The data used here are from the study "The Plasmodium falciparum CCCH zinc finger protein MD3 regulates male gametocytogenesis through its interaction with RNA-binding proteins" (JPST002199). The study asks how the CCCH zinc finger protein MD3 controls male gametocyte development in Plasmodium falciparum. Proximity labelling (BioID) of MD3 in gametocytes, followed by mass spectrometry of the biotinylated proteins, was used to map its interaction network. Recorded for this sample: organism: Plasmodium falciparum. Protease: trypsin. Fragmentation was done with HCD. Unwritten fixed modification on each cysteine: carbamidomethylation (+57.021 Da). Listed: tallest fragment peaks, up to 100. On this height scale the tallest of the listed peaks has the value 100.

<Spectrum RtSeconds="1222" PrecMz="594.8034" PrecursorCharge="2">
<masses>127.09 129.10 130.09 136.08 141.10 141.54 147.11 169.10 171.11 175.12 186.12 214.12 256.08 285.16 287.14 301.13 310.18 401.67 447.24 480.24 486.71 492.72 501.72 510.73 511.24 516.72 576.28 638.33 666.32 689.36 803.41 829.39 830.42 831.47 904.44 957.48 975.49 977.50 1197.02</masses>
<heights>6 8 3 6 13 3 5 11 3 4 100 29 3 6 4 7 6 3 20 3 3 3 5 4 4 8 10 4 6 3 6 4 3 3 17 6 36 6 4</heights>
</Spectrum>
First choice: NVATNIEHYK
Assignment confidence: 0.99
Mods: none
Theoretical neutral mass: 1187.5935 Da
Matched intensity: 73%
Bond coverage: 8 of 9
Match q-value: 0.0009
Precursor neutral mass: 1187.592 Da
Stretches of unproven order: N1-V2
Fragment annotation:
147.11 → y1 +K
310.18 → y2 +Y
447.24 → y3 +H
576.28 → y4 +E
689.36 → y5 +I
803.41 → y6 +N
904.44 → y7 +T
975.49 → y8 +A
214.12 → b2 +NV
285.16 → b3 +A
129.10 → y1-18
130.09 → y1-17
957.48 → y8-18
186.12 → a2
171.11 → int VA
287.14 → int ATN
301.13 → int HY
136.08 → immonium Y